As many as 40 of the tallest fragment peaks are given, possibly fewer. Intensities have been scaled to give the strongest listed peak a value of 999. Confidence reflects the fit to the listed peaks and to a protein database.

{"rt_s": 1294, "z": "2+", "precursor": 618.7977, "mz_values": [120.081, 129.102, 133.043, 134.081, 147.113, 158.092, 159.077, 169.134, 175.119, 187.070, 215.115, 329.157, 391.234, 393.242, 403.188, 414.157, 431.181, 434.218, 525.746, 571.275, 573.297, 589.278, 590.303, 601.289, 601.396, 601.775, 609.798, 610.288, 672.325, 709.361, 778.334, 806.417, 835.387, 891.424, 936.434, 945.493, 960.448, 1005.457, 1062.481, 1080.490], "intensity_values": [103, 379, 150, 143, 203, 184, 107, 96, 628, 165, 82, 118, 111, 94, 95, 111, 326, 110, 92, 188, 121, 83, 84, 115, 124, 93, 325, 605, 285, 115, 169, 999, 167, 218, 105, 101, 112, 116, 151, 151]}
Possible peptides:
#1 C(cam)NRPSYLNGR (confidence 99%)
Mass error: -1.7 ppm
Backbone bonds with an ion: 6 of 9
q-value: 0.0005
Protein: Plasminogen (plg, A0A8C4EPU0)
Residues: 739-748
Protein's organism: Dicentrarchus labrax
Observed mass: 1235.581 Da
Residues whose order the peaks leave open: C1-R3, S5-Y6
Peak identities: 175.12 = y1; 709.36 = y6; 806.42 = y7; 431.18 = b3; 778.33 = b6; 891.42 = b7; 1005.46 = b8; 1062.48 = b9; 158.09 = y1-NH3; 215.12 = y2-NH3; 329.16 = y3-NH3; 945.49 = y8-NH3; 414.16 = b3-NH3; 133.04 = a1; 403.19 = a3; 609.80 = prec-H2O++; 610.29 = prec-NH3++

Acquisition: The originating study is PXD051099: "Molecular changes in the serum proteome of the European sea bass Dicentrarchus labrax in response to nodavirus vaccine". organism=Dicentrarchus labrax. Sample conditions: material: blood serum. Proteolysis: trypsin. Source instrument: Orbitrap Exploris 480.